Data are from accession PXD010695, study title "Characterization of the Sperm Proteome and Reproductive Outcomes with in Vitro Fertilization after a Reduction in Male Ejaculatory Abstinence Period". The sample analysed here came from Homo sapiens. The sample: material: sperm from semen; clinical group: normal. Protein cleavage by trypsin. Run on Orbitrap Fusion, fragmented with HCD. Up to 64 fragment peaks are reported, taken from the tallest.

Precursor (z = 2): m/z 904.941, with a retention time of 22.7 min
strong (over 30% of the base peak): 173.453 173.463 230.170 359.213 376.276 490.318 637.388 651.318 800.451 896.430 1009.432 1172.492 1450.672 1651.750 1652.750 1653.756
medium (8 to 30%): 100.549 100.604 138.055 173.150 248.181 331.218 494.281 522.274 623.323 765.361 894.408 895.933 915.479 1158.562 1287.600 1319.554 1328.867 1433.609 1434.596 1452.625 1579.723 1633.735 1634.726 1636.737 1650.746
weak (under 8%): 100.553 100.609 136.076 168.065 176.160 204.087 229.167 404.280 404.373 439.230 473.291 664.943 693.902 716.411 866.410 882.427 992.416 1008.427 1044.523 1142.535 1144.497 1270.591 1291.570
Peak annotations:
y1 +K[TMT6plex] 376.276
y2 +N 490.318
y3 +F 637.388
y4 +Y 800.451
y5 +D 915.479
y6 +E 1044.523
y7 +N 1158.562
y8 +E 1287.600
y9 +Y 1450.672
b1 +[TMT6plex]-E 359.213
b2 +Y 522.274
b3 +E 651.318
b4 +N 765.361
b5 +E 894.408
b6 +D 1009.432
b7 +Y 1172.492
b8 +F 1319.554
b9 +N 1433.609
y2-NH3 473.291
a1 331.218
a2 494.281
a3 623.323
a5 866.410
a7 1144.497
a8 1291.570
precursor-H2O++ 895.933
precursor-NH3++ 896.430
immonium Y 136.076
cleaved tag 230.170
Candidates:
  [TMT6plex]-EYENEDYFNK[TMT6plex]	near certain
Mods: a TMT 6/10/11-plex tag on the N-terminus and a TMT 6/10/11-plex tag on K10
Chemical formula: C76[13C]8H119N15[15N]2O27
Calculated monoisotopic mass: 1807.8670 Da
Explained intensity: 62%
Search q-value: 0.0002
From protein: Thioredoxin domain-containing protein 3 (NME8, Q8N427)
Protein positions: 364-373
Organism: Homo sapiens
Observed mass: 1807.867 Da
Order not shown by the fragments: none